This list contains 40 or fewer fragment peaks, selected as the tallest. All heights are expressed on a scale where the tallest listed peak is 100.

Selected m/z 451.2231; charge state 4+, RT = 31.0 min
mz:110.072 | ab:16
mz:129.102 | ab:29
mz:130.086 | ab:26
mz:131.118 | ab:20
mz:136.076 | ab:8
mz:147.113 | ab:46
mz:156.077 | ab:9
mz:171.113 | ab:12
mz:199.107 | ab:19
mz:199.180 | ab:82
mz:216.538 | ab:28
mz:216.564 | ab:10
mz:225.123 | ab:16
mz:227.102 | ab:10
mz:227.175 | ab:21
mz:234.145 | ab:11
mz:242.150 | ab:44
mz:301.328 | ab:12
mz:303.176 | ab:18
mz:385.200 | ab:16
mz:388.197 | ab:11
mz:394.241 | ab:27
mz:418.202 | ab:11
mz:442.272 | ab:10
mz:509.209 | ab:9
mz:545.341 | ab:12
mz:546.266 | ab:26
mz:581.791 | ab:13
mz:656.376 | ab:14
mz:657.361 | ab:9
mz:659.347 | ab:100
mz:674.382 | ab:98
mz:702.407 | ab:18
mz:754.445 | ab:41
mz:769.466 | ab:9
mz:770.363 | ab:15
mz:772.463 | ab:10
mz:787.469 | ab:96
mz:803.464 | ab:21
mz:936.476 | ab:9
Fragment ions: imm. H (110.07), y1-H2O (129.10), y1-NH3 (130.09), y1 (147.11), y2 (234.15), y10^3+ (388.20), b6-H2O (509.21), y10^2+ (581.79), y8 (936.48)
Interpretation: GGHSSTLPESFENKPSK
Confidence in the match: highly likely
Mods: none
Chemical formula: C77H120N22O28
Calculated mass: 1800.8642 Da
Precursor mass error: -0.5 ppm
Intensity explained: 17%
Bonds covered: 4 of 16
Source protein: Ankyrin repeat and sterile alpha motif domain-containing protein 1B (Anks1b, Q8BIZ1)
Protein positions: 1194-1210
Species: Mus musculus
Order not shown by the fragments: G1-L7, P8-E9, S10-P15

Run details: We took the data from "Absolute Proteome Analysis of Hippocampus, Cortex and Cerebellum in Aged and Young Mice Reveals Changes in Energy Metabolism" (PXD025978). The sample comes from Mus musculus. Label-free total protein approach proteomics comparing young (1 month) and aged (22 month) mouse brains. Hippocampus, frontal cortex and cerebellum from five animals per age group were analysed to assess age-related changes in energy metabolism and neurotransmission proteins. Sample conditions: strain: C57BL/10J; extract: SDS lysate, MED FASP LysC and trypsin digest. Cleavage enzyme: trypsin. Instrument: Q Exactive HF, HCD.